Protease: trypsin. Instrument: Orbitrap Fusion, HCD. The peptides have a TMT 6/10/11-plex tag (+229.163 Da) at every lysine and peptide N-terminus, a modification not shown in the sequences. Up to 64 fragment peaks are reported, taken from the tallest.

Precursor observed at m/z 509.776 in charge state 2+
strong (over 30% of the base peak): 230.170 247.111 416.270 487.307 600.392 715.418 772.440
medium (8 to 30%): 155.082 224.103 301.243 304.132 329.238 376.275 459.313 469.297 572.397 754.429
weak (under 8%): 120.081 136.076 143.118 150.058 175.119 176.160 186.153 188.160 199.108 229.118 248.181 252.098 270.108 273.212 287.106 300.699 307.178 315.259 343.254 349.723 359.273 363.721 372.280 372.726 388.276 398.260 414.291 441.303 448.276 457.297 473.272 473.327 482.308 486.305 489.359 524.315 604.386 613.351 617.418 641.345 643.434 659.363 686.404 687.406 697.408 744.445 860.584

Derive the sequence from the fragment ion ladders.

A precursor at m/z 509.776 with charge 2+ means a neutral mass of 1017.537 Da.

y series (read from the C-terminus; start 19.018, water plus a proton):
y1 150.058: +131.040 = M
y2 247.111: +97.053 = P
y3 304.132: +57.021 = G
Delta mass, final y ion to intact peptide (MH+): 714.41 = a gap, left open

From the N-terminus, the b series, with one proton (1.007) as its origin:
b1 329.238: +328.231 = V with the terminal +229.16
b2 416.270: +87.032 = S
b3 487.307: +71.037 = A
b4 600.392: +113.085 = L/I
b5 715.418: +115.026 = D
b6 772.440: +57.022 = G
Delta (MH+ - H2O - last b): 228.09 = a gap consistent with D + L/I, or E + V, or M + P, or N + N

Matched to VSAIDGPM, 1017.537 Da calc. Caveat: nothing in these steps tells L from I.

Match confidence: 0.99
Fragment annotation: {"150.06": "y1", "155.08": "int(GP)", "229.12": "int(ID)", "230.17": "intact tag", "247.11": "y2", "270.11": "int(DGP)", "301.24": "a1", "304.13": "y3", "329.24": "b1", "388.28": "a2", "398.26": "b2-H2O", "416.27": "b2", "459.31": "a3", "469.30": "b3-H2O", "487.31": "b3", "572.40": "a4", "600.39": "b4", "697.41": "b5-H2O", "715.42": "b5", "744.45": "a6", "754.43": "b6-H2O", "772.44": "b6"}